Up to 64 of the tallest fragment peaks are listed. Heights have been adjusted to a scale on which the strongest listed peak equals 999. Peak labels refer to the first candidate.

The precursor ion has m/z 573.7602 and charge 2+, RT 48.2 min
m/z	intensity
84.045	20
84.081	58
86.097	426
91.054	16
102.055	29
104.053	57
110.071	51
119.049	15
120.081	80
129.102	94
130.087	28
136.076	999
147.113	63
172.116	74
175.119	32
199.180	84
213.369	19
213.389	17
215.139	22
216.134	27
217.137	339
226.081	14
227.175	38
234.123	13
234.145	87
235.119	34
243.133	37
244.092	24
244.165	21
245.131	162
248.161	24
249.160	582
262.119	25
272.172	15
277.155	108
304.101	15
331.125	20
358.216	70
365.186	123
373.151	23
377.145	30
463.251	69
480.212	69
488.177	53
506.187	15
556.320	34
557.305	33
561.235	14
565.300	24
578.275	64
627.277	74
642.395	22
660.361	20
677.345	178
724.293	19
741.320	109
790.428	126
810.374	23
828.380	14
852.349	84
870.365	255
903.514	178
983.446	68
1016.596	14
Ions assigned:
136.08 → immonium Y
249.16 → a2
86.10 → immonium L/I
870.37 → y7
365.19 → y3
741.32 → y6
277.16 → b2
129.10 → y1-H2O
234.15 → y2
852.35 → y7-H2O
120.08 → immonium F
627.28 → y5
480.21 → y4
983.45 → y8
147.11 → y1
84.08 → immonium K-NH3
104.05 → immonium M
243.13 → internal-LE
377.15 → internal-NFD
102.06 → immonium E
130.09 → y1-NH3
216.13 → y2-H2O
262.12 → internal-NF
244.09 → internal-EN
215.14 → internal-LE-CO
84.05 → immonium E-H2O
724.29 → y6-NH3
506.19 → internal-ENFD
226.08 → internal-EN-H2O
234.12 → internal-NF-CO
Peptide call: YLENFDMSK [99%]
Precursor mass error: -0.4 ppm | Explained intensity: 65% | Residues the ladder does not order: none
Probable co-eluting peptide: MILIVDSGATK (2+), giving b2 245.13, y2 248.16, b3 358.22, y5 463.25, y6 578.28, y7 677.35, y8 790.43, y9 903.51, y10 1016.60

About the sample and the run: Material from Maribacter sp. MAR_2009_72 was analysed. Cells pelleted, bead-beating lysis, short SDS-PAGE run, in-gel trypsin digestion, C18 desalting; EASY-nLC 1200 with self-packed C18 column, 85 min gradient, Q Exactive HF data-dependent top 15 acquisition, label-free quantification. Proteolysis was carried out with trypsin. How were the spectra acquired? On Q Exactive HF, using HCD.